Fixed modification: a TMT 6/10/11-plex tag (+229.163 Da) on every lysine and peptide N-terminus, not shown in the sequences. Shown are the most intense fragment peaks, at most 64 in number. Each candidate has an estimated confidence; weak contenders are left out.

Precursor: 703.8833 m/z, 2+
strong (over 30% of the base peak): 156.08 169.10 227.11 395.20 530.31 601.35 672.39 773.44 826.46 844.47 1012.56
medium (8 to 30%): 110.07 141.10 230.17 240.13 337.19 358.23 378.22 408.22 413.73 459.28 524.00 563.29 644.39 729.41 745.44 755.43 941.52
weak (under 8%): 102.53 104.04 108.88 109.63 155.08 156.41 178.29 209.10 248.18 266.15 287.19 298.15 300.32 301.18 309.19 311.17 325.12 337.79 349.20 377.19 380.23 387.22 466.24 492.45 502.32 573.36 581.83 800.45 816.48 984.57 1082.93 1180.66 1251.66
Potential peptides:
1. GATAAATAPAPAAH, 0.99
Modifications: only the fixed ones; Formula: C58[13C]4H100N17[15N]O19; Monoisotopic mass: 1405.7517 Da; Error: +0.3 ppm; Intensity explained: 86%; Bonds covered: 13 of 13; Neutral mass: 1405.752 Da; Specificity: one end was not made by the enzyme; Order not shown by the fragments: none
Fragment assignments: 156.08 y1 | 844.47 b8 | 773.44 b7 | 601.35 b5 | 395.20 y4 | 672.39 b6 | 227.11 y2 | 826.46 b8-18 | 1012.56 b10 | 530.31 b4 | 169.10 internal AP | 755.43 b7-18 | 240.13 internal APA | 110.07 imm(H) | 459.28 b3 | 745.44 a7 | 337.19 internal APAP | 563.29 y6 | 941.52 b9 | 230.17 intact tag | 408.22 internal PAPAA | 141.10 internal AP-28 | 644.39 a6 | 358.23 b2 | 816.48 a8 | 1180.66 b12 | 209.10 y2-18 | 984.57 a10 | 287.19 b1 | 502.32 a4 | 573.36 a5 | 298.15 y3 | 466.24 y5 | 311.17 internal APAA | 377.19 y4-18 | 266.15 internal PAP

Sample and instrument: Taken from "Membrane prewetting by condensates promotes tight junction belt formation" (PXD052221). The origin of the sample is Canis lupus familiaris. Conditions of this sample: strain: MDCK-II. The digestion used trypsin. Tandem mass spectra were obtained on Orbitrap Fusion Lumos.